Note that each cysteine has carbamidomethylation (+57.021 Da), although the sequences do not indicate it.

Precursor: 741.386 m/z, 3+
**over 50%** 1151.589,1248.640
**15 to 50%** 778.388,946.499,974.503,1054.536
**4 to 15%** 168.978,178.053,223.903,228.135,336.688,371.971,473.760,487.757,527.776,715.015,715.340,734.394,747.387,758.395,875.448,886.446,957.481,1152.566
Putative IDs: {"VQEK[+27.9949]QHPVPPPAQNQNQVR": "85%"}
Mods: formylation on K4
Chemical formula: C95H152N32O30
Matched intensity: 77%
Backbone bonds with an ion: 9 of 18
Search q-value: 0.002
Protein: Zyxin (ZYX, Q15942)
Protein positions: 325-343
Protein's organism: Homo sapiens
Measured neutral mass: 2221.136 Da
Order taken from the database: V1-Q2, E3-H6, N14-R19
Interpreted peaks:
ion	m/z
b2	228.135
b8^2	487.757
y9^2	527.776
y6	758.395
b6	778.388
b7	875.448
y7	886.446
y8	957.481
b8	974.503
y9	1054.536
y10	1151.589
y11	1248.640

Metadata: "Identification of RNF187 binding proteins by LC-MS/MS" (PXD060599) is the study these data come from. Source organism: Homo sapiens. Sample details: strain: human spermatogonial stem cell line; material: cell lysate immunoprecipitate; treatment: Flag-RNF187 bait (anti-Flag IP); genotype: overexpression of Flag-RNF187; medium: DMEM/F-12 with 10% FBS; extract: anti-Flag immunoprecipitation, in-gel tryptic digest. Cleavage enzyme: trypsin. Mass spectrometer: Orbitrap Fusion Lumos. Processing: isotope clusters collapsed and converted to charge 1; other peaks left as measured.